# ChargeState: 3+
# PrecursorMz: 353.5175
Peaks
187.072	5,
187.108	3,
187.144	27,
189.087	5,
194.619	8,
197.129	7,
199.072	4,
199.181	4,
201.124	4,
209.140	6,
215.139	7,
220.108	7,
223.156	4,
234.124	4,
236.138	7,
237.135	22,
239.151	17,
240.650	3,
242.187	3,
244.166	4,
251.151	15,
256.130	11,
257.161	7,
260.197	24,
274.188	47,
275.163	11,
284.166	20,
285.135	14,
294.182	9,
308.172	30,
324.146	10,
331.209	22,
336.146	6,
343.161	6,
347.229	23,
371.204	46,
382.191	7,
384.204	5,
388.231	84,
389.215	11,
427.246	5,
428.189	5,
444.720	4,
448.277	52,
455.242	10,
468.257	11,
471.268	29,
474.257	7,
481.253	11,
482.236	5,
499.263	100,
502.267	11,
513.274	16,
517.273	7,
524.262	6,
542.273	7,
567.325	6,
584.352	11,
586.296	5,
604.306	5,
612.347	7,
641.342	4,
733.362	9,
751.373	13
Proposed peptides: {"AVHFSEGGVR": 0.99}
Molecular formula: C46H71N15O14
Theoretical neutral mass: 1057.5305 Da
Matched intensity: 52%
Backbone bonds with an ion: 7 of 9
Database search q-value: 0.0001
Organism: Saccharomyces cerevisiae
Residues whose order the peaks leave open: A1-V2, V9-R10
Identified fragments: int EG at 187.072 | y4 2+ at 194.619 | int VH-CO at 209.140 | int VH at 237.135 | y2-NH3 at 257.161 | y2 at 274.188 | int HF at 285.135 | b3 at 308.172 | y3 at 331.209 | int EGGV at 343.161 | y4-NH3 at 371.204 | int VHF at 384.204 | y4 at 388.231 | a4 at 427.246 | y8 2+ at 444.720 | b4 at 455.242 | y5-H2O at 499.263 | y5 at 517.273 | b5-H2O at 524.262 | b5 at 542.273 | y6-H2O at 586.296 | y6 at 604.306 | y7-H2O at 733.362 | y7 at 751.373

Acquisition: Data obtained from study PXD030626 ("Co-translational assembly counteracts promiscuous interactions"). The sample is from Saccharomyces cerevisiae. Sample details: material: affinity pull-down eluate. Proteolysis: trypsin. Acquisition was done on Orbitrap Fusion Lumos. These are deconvoluted peaks, so an ion of higher charge, the precursor included, can appear at its 1+ m/z.